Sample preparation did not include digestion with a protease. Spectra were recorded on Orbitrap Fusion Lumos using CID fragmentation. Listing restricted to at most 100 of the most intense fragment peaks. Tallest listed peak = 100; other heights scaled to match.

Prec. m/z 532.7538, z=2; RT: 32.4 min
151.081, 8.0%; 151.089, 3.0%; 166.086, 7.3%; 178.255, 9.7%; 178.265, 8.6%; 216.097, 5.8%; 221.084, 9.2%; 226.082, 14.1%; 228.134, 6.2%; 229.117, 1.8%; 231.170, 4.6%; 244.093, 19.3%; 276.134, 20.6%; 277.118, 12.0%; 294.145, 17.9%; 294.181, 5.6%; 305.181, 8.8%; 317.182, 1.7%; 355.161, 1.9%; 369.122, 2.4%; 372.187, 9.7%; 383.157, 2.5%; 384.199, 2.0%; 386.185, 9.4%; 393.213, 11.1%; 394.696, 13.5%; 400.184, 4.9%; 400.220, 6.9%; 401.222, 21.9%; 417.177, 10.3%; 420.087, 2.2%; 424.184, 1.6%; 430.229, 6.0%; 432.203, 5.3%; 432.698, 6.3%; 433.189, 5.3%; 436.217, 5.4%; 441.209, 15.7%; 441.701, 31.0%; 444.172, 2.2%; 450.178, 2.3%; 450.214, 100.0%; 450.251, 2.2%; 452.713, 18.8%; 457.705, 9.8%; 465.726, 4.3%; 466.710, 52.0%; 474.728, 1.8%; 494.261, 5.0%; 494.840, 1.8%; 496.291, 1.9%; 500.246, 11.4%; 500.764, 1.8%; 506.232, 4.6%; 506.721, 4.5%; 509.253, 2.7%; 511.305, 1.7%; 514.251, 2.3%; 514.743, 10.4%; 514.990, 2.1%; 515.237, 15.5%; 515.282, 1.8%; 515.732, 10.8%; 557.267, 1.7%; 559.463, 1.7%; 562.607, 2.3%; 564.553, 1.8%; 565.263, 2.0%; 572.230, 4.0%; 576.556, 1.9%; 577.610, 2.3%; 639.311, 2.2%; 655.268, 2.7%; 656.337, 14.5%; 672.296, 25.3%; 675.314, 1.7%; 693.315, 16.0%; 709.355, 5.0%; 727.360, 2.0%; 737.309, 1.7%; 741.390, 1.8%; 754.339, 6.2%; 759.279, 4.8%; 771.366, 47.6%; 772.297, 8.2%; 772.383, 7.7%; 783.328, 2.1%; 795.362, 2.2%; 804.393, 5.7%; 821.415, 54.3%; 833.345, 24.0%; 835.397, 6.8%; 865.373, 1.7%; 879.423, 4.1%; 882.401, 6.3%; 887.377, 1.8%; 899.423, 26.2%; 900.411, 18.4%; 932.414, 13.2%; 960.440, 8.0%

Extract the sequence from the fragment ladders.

Neutral precursor mass: 1063.493 Da, from m/z 532.7538 at charge 2+.

The y ladder begins at 19.018 (water plus a proton) and is read from the C-terminus:
y1 166.086: +147.068 = F
y2 294.145: +128.059 = Q
y3 393.213: +99.068 = V
y5 565.263: +172.050 = a gap, perhaps D + G
y6 693.315: +128.052 = Q
y7 821.415: +128.100 = K
Difference between MH+ and the last y ion: 243.09 = a gap, perhaps D + Q, or E + N, or G + W

b series | from N-terminus | start H+ (1.007):
b2 244.093: +243.086 = a gap, perhaps D + Q, or E + N, or G + W
b3 372.187: +128.094 = K
b4 500.246: +128.059 = Q
b5 557.267: +57.021 = G
b6 672.296: +115.029 = D
b7 771.366: +99.070 = V
b8 899.423: +128.057 = Q
Step from the final b ion to the whole peptide (MH+ - H2O): 147.07 = F

These singly charged ions give only part of the sequence: [243.086]KQGDVQF.

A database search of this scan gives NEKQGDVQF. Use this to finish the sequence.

Gap 243.086 -> NE (243.086)
Its calculated mass is 1063.493 Da, and the precursor gives 1063.493.

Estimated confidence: almost certain, 99%
Peak identities:
ion	m/z
y1	166.086
a2	216.097
b2-H2O	226.082
VQ internal	228.134
b2	244.093
y2-H2O	276.134
y2-NH3	277.118
y2	294.145
b3-NH3	355.161
b3	372.187
b7++	386.185
y3	393.213
QGDV internal	400.184
b8-H2O++	441.209
b8-NH3++	441.701
b8++	450.214
b4	500.246
b5	557.267
y5	565.263
b6-NH3	655.268
b6	672.296
y6-H2O	675.314
y6	693.315
b7-NH3	754.339
b7	771.366
y7-NH3	804.393
y7	821.415
b8-NH3	882.401
b8	899.423